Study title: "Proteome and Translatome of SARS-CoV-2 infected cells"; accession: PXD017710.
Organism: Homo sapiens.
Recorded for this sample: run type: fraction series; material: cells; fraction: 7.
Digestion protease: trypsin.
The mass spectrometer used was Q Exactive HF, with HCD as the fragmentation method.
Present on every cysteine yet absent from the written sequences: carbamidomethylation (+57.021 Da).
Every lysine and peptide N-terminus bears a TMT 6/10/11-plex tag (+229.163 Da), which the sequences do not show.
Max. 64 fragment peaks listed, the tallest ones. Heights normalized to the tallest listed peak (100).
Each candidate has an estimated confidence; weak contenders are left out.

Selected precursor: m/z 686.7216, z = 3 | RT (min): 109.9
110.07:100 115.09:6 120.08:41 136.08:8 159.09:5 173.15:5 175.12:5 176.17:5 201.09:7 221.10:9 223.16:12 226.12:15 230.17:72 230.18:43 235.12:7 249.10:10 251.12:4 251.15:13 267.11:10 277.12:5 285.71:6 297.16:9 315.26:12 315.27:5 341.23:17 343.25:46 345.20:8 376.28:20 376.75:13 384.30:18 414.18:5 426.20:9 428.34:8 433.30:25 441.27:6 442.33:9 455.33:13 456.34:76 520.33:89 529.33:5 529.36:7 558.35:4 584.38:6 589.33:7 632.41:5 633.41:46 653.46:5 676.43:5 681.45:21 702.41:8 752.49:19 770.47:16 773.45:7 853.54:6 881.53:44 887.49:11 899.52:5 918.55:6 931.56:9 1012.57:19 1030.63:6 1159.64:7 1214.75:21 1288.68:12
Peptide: LLPQAEMFEHLSGK (almost certain, 99%)
Modified residues: only the fixed ones
Formula: C88[13C]8H154N20[15N]2O25S
Precursor mass error: +2.2 ppm
Intensity explained: 73%
Bond coverage: 12 of 13
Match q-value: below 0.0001
Measured neutral mass: 2057.143 Da
Order taken from the database: P3-Q4
Fragment ions: 110.07 immonium H, 520.33 y3, 456.34 b2, 230.17 intact tag, 633.41 y4, 343.25 b1, 881.53 b6, 120.08 immonium F, 433.30 y2, 681.45 b4, 376.28 y1, 1012.57 b7, 752.49 b5, 770.47 y5, 226.12 PQ internal, 251.15 HL internal, 315.26 a1, 223.16 HL-CO internal, 1288.68 b9, 249.10 EH-H2O internal, 267.11 EH internal, 426.20 PQAE internal, 297.16 PQA internal, 428.34 a2, 1159.64 b8, 201.09 AE internal, 853.54 a6, 899.52 y6, 414.18 FEH internal, 277.12 FE internal, 653.46 a4